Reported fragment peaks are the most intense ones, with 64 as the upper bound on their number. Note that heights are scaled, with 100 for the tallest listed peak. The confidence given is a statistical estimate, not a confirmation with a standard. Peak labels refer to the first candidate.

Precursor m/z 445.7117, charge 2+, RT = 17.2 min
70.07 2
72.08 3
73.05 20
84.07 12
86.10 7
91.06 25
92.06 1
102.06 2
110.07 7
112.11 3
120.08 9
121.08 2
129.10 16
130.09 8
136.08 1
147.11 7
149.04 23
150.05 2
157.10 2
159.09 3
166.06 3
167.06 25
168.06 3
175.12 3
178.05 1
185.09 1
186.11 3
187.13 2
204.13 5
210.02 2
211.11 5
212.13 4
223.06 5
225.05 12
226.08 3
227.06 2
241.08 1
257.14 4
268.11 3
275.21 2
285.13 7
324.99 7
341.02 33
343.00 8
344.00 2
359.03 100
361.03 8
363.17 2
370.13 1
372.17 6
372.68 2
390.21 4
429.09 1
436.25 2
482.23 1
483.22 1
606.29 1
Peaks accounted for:
y1+ +K	147.11
y2+ +G	204.13
y3+ +W	390.21
y5+ +SE	606.29
b2+ +FH	285.13
y1-NH3+	130.09
y6-H2O++	363.17
a2+	257.14
immonium E	102.06
immonium H	110.07
immonium F	120.08
immonium W	159.09
immonium F iso1	121.08
Best candidate: FHSEWGK
Certainty: 0.90
Modifications: none
Molecular formula: C42H55N11O11
Theoretical neutral mass: 889.4083 Da
Precursor error: +0.7 ppm
Share of listed intensity explained: 14%
Bond coverage: 4 of 6
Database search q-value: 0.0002
Protein's organism: Streptococcus pneumoniae
Observed mass: 889.409 Da

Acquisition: The study covers Streptococcus pneumoniae TIGR4 and Streptococcus pneumoniae D39. Cell lysates of Streptococcus pneumoniae strains TIGR4, a TIGR4 prp deletion mutant and D39 were fractionated by size-exclusion chromatography to identify an unknown protease. Protein bands from SDS-PAGE of the collected fractions were excised and identified by LC-MS/MS. Conditions of this sample: strain: TIGR4; genotype: wild type; material: cell lysate; extract: size-exclusion fractions 4-5, >10 kDa, SDS-PAGE band. Enzymatic digestion was performed using trypsin. MS instrument: Q Exactive HF.